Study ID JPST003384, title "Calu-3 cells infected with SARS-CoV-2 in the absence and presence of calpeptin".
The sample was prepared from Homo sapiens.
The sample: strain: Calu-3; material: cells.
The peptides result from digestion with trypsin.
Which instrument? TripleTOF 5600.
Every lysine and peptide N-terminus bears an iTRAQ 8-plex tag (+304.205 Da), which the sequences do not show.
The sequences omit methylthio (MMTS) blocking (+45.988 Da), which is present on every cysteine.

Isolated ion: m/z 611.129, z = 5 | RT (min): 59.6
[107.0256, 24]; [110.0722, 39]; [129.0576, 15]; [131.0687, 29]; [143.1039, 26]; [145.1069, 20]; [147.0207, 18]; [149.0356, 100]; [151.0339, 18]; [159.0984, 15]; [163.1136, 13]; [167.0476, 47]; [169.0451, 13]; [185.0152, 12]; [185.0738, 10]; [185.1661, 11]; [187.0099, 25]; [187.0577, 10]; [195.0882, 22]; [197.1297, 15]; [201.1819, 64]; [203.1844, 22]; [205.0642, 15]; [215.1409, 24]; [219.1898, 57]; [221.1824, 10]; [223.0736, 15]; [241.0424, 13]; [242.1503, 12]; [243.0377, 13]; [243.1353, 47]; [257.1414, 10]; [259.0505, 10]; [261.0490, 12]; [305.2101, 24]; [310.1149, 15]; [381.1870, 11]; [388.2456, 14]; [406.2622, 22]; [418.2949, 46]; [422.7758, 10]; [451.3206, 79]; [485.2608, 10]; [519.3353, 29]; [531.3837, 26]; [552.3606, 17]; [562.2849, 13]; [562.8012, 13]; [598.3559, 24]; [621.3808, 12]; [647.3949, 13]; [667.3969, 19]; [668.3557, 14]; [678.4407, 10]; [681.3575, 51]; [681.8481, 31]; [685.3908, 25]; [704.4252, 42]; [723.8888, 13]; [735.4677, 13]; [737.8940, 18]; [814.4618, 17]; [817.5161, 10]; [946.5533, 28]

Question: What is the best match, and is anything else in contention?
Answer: LLFGHSTEGDILELVDGHFDTK
Certainty: 99%

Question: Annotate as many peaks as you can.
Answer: 110.0722 (imm H) | 305.2101 (tag ion) | 310.1149 (int. DGH) | 418.2949 (b1) | 451.3206 (y1) | 531.3837 (b2) | 552.3606 (y2) | 562.2849 (y7++) | 667.3969 (y3) | 668.3557 (y9++) | 678.4407 (b3) | 681.3575 (b10++) | 723.8888 (y10-H2O++) | 735.4677 (b4) | 737.8940 (b11++) | 814.4618 (y4)

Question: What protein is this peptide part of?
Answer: Enolase-phosphatase E1 (ENOPH1, Q9UHY7), residues 162 to 183.

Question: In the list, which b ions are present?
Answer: b1, b2, b3, b4, b10 and b11.

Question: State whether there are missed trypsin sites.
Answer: No.